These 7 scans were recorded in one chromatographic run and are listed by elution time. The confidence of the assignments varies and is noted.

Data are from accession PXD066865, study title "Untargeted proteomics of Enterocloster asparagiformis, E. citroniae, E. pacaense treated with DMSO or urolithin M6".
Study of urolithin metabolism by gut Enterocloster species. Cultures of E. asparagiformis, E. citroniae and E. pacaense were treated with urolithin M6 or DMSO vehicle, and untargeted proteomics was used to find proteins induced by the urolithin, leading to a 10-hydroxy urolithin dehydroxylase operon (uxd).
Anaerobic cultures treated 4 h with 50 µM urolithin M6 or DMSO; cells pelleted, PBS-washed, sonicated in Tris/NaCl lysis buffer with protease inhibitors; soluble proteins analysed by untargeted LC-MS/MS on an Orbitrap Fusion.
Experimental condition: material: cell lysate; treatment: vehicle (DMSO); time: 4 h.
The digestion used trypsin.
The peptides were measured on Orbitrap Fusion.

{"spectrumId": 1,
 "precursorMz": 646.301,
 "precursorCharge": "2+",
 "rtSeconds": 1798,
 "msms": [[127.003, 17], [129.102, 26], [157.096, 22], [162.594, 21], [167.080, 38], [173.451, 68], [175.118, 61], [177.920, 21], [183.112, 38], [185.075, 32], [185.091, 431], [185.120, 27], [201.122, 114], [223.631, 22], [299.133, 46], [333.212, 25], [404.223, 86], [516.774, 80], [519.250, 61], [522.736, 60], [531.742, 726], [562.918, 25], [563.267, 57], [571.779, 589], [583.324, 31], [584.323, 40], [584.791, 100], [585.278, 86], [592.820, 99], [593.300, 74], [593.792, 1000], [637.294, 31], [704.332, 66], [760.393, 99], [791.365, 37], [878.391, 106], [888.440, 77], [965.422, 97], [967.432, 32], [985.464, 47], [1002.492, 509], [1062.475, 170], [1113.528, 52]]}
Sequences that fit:
1. EVPSSSGQTAGDR as its M+1 isotope [almost certain, 99%]
Chemical formula: C50H83N17O23
Cleavages seen: 7 of 12
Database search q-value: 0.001
Taxon: Enterocloster citroniae
Neutral mass: 1290.587 Da (M+1 peak)
Order not shown by the fragments: E1-V2, G7-Q8, T9-D12
What each peak is:
175.118,y1+
201.122,a2+
519.250,y5+
522.736,y11-H2O++
531.742,y11++
704.332,y7+
791.365,y8+
878.391,y9+
965.422,y10+
1062.475,y11+

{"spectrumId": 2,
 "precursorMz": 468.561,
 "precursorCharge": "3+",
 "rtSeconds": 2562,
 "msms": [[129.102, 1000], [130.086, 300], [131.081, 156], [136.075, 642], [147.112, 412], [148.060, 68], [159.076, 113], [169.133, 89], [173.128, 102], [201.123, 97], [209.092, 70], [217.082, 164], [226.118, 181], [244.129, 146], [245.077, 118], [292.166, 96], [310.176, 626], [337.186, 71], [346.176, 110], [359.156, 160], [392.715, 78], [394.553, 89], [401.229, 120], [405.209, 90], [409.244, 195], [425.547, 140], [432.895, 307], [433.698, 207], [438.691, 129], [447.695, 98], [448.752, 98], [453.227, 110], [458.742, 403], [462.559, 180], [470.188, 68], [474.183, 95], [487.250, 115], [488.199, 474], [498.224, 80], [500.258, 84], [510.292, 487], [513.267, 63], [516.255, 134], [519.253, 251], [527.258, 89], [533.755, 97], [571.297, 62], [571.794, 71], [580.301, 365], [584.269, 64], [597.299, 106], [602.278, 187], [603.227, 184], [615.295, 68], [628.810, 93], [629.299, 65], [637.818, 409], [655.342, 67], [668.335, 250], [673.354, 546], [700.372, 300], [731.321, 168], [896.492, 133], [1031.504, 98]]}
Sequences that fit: unidentified
Neutral mass: 1402.661 Da

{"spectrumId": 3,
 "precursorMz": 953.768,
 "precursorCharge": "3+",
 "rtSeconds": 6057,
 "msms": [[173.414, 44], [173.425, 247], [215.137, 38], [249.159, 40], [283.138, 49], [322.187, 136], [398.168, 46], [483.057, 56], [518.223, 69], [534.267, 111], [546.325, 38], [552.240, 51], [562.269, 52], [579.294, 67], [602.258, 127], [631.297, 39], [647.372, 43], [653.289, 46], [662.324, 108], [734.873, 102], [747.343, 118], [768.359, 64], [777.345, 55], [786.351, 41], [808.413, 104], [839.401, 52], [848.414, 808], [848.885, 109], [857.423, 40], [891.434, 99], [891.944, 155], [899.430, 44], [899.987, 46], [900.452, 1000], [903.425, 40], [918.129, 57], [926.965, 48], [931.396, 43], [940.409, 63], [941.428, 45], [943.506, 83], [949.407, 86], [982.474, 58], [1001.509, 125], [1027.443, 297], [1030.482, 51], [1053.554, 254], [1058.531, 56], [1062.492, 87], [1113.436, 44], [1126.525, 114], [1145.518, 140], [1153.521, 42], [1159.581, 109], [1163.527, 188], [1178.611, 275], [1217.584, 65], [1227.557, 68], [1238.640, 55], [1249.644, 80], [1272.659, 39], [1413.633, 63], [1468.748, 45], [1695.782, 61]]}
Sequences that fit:
1. SHTFEPSYITPGQDATVSYDQPDFR as its M+1 isotope [almost certain, 98%]
Chemical formula: C127H180N32O44
Cleavages seen: 14 of 24
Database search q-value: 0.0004
Taxon: [Clostridium] asparagiforme
Neutral mass: 2858.282 Da (M+1 peak)
Order not shown by the fragments: S1-E5, P6-S7, P11-Q13, D14-A15, P22-D23, F24-R25
What each peak is:
283.138,internal-PGQ
322.187,y2+
398.168,internal-PGQD
534.267,y4+
602.258,b5+
662.324,y5+
777.345,y6+
786.351,b7+
931.396,b8-H2O+
940.409,y7+
949.407,b8+
1027.443,y8+
1062.492,b9+
1126.525,y9+
1145.518,b10-H2O+
1163.527,b10+
1227.557,y10+
1413.633,y12+
1695.782,y15+

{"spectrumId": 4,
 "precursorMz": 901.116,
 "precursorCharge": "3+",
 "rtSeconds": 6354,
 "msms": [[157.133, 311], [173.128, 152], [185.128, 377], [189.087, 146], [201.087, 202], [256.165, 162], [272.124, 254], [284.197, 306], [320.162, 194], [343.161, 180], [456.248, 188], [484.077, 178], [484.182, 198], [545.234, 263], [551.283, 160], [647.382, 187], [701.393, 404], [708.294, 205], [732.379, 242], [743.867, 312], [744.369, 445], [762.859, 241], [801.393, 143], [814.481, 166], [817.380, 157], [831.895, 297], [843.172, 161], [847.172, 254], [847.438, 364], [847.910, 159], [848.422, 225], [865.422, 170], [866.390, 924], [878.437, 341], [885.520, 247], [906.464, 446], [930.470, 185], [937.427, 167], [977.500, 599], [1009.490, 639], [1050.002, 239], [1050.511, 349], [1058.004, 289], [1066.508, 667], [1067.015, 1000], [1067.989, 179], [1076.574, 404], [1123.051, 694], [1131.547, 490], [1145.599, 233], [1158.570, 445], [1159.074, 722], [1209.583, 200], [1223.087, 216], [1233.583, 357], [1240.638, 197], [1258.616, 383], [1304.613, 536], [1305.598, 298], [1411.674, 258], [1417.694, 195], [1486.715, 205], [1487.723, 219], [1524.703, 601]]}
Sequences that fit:
1. LAAEALNGTVVHPGEEFSFNSAVGQR as its M+1 isotope [highly likely, 90%]
Chemical formula: C118H182N34O39
Cleavages seen: 8 of 25
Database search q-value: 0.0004
Neutral mass: 2700.326 Da (M+1 peak)
Order not shown by the fragments: L1-A2, G8-H12, P13-S18, F19-R26
What each peak is:
157.133,a2+
185.128,b2+
256.165,b3+
272.124,internal-AAE
343.161,internal-AAEA
456.248,b5+
762.859,y14++
878.437,y8+
1009.490,y19++
1058.004,y20-NH3++
1066.508,y20++
1067.015,y20++ iso1
1123.051,y21++
1158.570,y22++
1159.074,y22++ iso1
1223.087,y23++
1258.616,y24++
1524.703,y14+

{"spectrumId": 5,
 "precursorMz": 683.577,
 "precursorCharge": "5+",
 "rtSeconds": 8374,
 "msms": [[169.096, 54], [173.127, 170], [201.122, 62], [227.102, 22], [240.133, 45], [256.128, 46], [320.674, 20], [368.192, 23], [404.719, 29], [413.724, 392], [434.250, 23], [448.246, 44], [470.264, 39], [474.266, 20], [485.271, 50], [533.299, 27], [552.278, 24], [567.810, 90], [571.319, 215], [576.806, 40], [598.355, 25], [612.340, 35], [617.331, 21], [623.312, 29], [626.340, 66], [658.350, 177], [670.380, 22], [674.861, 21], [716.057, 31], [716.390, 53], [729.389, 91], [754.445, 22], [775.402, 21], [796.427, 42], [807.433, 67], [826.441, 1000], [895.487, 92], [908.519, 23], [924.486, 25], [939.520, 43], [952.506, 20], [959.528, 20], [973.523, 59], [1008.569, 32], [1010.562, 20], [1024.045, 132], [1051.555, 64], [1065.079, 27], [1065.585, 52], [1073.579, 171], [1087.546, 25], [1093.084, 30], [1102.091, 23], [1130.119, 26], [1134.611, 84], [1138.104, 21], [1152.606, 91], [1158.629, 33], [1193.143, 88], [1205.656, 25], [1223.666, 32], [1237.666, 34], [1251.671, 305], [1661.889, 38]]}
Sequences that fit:
1. SLDQLLHPTFVPEALKAGEVIGSALPASPGAAAGK as its M+1 isotope [almost certain, 99%]
Chemical formula: C154H250N40O47
Cleavages seen: 20 of 34
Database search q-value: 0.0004
Neutral mass: 3412.849 Da (M+1 peak)
Order not shown by the fragments: S1-L2, D3-L6, P8-F10, E13-L15, A17-G18, G30-K35
What each peak is:
169.096,internal-PA
173.127,a2+
201.122,b2+
227.102,internal-PE
256.128,internal-PAS
320.674,y8-H2O++
368.192,internal-PGAAA
404.719,y10-H2O++
413.724,y10++
470.264,y11++
474.266,y6+
571.319,y7+
576.806,b10++
617.331,b11-H2O++
626.340,b11++
658.350,y8+
670.380,b6+
674.861,b12++
716.057,b20+++
716.390,b20+++ iso1
729.389,y9+
807.433,b7+
826.441,y10+
895.487,b16++
939.520,y11+
959.528,b18++
1010.562,y12+
1024.045,b19++
1073.579,b20++
1130.119,b21++
1152.606,b10+
1158.629,b22++
1193.143,b23-H2O++
1237.666,b24++
1251.671,b11+
1661.889,b15+

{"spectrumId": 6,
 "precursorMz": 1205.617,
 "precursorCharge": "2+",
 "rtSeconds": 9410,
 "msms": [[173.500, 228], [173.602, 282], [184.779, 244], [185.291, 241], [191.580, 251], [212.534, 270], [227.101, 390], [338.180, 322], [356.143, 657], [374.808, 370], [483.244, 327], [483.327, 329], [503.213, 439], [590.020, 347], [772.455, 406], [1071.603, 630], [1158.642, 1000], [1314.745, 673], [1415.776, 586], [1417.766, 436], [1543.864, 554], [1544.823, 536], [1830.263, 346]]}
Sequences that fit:
1. SYPEEFIQTGVSAIDGLNTLVR as its M+1 isotope [more likely than not, 70%]
2. SYPEEFIQ[+0.9840]TGVSAIDGLNTLVR [less likely, 20%]
Deamidation and a 13C precursor both add about 1 Da.
Neutral mass: 2409.219 Da (M+1 peak)
What each peak is for the first candidate:
356.143,internal-PEE
503.213,internal-PEEF
772.455,y7+
1071.603,y10+
1158.642,y11+
1314.745,y13+
1415.776,y14+
1543.864,y15+

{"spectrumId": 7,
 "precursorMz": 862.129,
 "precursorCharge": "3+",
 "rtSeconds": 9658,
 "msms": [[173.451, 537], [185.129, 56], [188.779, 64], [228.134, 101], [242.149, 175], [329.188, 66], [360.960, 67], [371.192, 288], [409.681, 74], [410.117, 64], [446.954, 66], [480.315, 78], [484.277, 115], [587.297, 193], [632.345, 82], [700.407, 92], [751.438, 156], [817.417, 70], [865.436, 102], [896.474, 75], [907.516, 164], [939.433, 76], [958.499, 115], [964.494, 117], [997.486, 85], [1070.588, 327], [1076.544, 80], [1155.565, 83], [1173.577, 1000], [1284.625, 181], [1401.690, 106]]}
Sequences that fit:
1. LQELPGIVGYIVQPDDTLWDIAK as its M+1 isotope [highly likely, 90%]
Chemical formula: C120H187N27O36
Cleavages seen: 9 of 22
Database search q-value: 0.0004
Neutral mass: 2583.365 Da (M+1 peak)
Order not shown by the fragments: L1-Q2, P5-I7, V8-G9, I11-Q13, D15-L18, W19-K23
What each peak is:
185.129,internal-IA
228.134,internal-VQ
242.149,b2+
371.192,b3+
484.277,b4+
587.297,y10++
632.345,y5+
751.438,b7+
907.516,b9+
964.494,y17-H2O++
1070.588,b10+
1076.544,y9+
1155.565,y10-H2O+
1173.577,y10+
1284.625,y11-NH3+